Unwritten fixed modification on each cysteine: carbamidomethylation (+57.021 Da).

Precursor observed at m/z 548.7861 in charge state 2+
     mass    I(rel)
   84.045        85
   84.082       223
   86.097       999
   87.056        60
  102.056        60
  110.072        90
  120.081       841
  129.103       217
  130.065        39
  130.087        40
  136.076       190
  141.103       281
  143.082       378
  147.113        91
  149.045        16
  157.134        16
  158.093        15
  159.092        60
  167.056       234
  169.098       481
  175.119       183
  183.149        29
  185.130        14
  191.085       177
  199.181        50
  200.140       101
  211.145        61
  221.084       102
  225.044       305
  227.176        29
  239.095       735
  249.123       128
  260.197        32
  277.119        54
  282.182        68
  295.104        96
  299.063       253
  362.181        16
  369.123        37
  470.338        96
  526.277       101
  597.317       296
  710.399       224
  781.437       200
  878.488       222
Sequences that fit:
#1 SMPAIAFFGR, secure
Modified residues: none
Molecular formula: C51H77N13O12S
Error: +3.7 ppm
Intensity explained: 52%
Observed mass: 1095.558 Da
Stretches of unproven order: S1-M2, F7-G9
Annotated peaks:
| m/z | ion |
|---|---|
| 86.097 | L/I immonium |
| 120.081 | F immonium |
| 141.103 | int PA-CO |
| 157.134 | int AI-CO |
| 158.093 | y1-NH3 |
| 169.098 | int PA |
| 175.119 | y1 |
| 185.130 | int AI |
| 191.085 | a2 |
| 282.182 | int PAI |
| 362.181 | y3-NH3 |
| 526.277 | y4 |
| 597.317 | y5 |
| 710.399 | y6 |
| 781.437 | y7 |
| 878.488 | y8 |

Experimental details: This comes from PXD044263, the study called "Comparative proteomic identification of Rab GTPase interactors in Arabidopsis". Sample from Arabidopsis thaliana. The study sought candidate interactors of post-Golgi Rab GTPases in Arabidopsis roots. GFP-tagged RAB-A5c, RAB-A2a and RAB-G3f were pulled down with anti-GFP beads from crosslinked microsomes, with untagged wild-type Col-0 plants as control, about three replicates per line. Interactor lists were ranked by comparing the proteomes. The sample: strain: Col-0; material: roots; treatment: naphthyl acetic acid; dose: 5 µM; time: 3 days after treatment (17 days growth); medium: 0.3x Murashige and Skoog, 1% sucrose, liquid; extract: anti-GFP co-immunoprecipitation of crosslinked microsomes. Digestion: trypsin. MS/MS acquired on Q Exactive.